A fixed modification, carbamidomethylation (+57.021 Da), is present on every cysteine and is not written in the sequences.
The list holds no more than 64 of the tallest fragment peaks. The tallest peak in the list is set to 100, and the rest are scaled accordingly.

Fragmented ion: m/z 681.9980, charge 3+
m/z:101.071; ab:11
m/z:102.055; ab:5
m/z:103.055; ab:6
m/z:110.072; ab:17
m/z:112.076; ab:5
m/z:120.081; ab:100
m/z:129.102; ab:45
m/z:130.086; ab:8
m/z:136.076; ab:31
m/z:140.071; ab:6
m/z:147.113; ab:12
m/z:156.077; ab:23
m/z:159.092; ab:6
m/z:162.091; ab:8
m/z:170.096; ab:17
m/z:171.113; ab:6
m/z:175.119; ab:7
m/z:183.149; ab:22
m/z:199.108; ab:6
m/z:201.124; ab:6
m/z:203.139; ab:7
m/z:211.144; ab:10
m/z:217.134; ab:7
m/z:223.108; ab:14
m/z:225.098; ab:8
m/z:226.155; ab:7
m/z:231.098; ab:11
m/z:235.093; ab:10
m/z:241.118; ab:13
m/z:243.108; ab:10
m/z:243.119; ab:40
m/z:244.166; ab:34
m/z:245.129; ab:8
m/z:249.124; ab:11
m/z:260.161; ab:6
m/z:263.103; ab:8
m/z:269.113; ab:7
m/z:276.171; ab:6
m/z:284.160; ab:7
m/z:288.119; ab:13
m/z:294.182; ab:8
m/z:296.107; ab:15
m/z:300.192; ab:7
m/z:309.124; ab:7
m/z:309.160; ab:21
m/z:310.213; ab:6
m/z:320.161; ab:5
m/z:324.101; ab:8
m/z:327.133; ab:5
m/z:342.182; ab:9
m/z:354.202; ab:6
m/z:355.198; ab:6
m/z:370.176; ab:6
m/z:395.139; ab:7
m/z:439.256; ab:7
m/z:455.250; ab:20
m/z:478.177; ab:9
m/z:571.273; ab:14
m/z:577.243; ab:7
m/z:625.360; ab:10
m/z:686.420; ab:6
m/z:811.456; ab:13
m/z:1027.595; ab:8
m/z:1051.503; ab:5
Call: CYATVFDQFTPLVEEPK
Match confidence: 90%
Not ruled out: n/a
Chemical formula: C94H138N20O29S
Monoisotopic mass: 2042.9659 Da
Precursor error: +3.1 ppm
Cleavages seen: 5 of 16
Source protein: Albumin (ALB, A0A3Q2I2E9)
Residues: 429-445
Organism: Equus caballus
Neutral mass: 2042.972 Da
Order not shown by the fragments: C1-Y2, T4-T10, P11-E15
What each peak is:
ion	m/z
Q immonium	101.07
E immonium	102.06
F immonium	120.08
y1-H2O	129.10
y1-NH3	130.09
Y immonium	136.08
y1	147.11
y2-H2O	226.16
y4-NH3^2	243.12
y2	244.17
a2	296.11
internal PLV	310.21
b2	324.10
y3-H2O	355.20
b3	395.14
internal PLVE	439.26
b4-H2O	478.18
b5-H2O	577.24
y7	811.46

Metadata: Taxon: Equus caballus. Sample details: material: synovial fluid; extract: ProteoMiner depleted. Proteolysis: trypsin. The peptides were measured on Q Exactive.